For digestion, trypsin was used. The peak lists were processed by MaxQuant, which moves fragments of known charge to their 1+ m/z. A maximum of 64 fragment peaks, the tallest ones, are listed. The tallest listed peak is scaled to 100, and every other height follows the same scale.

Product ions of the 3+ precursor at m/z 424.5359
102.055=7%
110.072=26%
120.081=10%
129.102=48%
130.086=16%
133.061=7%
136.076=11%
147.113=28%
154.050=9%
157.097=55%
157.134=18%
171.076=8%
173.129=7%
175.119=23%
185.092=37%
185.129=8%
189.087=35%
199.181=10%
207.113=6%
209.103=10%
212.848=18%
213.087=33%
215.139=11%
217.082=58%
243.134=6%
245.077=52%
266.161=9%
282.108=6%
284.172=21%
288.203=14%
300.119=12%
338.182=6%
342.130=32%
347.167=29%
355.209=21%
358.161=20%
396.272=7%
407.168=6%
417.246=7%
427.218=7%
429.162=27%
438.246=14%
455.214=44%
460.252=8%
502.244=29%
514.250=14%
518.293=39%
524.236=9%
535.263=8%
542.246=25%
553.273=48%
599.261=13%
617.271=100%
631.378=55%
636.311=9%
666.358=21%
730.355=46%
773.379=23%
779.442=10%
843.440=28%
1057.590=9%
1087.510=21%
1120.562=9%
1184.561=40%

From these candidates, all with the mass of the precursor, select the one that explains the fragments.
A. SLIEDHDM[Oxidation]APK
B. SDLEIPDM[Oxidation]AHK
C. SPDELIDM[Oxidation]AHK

SPDELIDM[Oxidation]AHK, listed as C. Matched b and y ions stand at 2 for A, 7 for B and 13 for C.

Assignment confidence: near certain
Annotated peaks:
617.271 → y5
217.082 → int. DE-CO
157.097 → a2
245.077 → int. DE
129.102 → y1-H2O
553.273 → y5-CH4SO
730.355 → y6
455.214 → int. PDEL
1184.561 → y10
185.092 → b2
213.087 → int. PD
342.130 → int. PDE
502.244 → y4
843.440 → y7
147.113 → y1
429.162 → b4
110.072 → imm(H)
542.246 → b5
666.358 → y6-CH4SO
284.172 → y2
1087.510 → y9
355.209 → y3
358.161 → int. DEL
130.086 → y1-NH3
438.246 → y4-CH4SO
514.250 → a5
599.261 → y5-H2O
300.119 → b3
215.139 → int. EL-CO
209.103 → int. AH
779.442 → y7-CH4SO
1120.562 → y10-CH4SO
524.236 → b5-H2O
266.161 → y2-H2O
102.055 → imm(E)
282.108 → b3-H2O
243.134 → int. EL
338.182 → y3-NH3